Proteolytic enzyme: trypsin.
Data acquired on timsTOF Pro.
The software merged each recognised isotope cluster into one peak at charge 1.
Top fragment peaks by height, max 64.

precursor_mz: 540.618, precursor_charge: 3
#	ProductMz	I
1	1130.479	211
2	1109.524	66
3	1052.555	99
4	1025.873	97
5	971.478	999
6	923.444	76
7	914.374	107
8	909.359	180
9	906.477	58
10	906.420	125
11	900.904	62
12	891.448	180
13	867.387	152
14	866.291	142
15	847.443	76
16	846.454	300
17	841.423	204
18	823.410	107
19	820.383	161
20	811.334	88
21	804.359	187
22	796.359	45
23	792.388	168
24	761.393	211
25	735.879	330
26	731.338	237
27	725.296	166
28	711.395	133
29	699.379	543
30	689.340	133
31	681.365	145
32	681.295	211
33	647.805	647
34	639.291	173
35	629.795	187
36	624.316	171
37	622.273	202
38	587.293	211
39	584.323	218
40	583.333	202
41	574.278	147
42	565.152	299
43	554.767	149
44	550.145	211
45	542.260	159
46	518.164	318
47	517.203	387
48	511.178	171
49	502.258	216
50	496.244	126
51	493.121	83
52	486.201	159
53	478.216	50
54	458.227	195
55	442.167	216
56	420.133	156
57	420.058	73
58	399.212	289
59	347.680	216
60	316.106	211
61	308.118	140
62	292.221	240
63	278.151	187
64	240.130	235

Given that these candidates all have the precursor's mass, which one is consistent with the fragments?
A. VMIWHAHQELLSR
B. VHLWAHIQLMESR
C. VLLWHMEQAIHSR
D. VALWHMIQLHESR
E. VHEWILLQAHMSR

C
b and y ions matched: 1 for A, 0 for B, 6 for C, 0 for D and 0 for E.

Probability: 99%
Peaks accounted for: 347.680: y6-NH3²⁺ | 399.212: y3 | 554.767: y9²⁺ | 583.333: y5 | 639.291: y10-NH3²⁺ | 647.805: y10²⁺ | 711.395: y6 | 823.410: y7-NH3 | 891.448: b7-H2O | 971.478: y8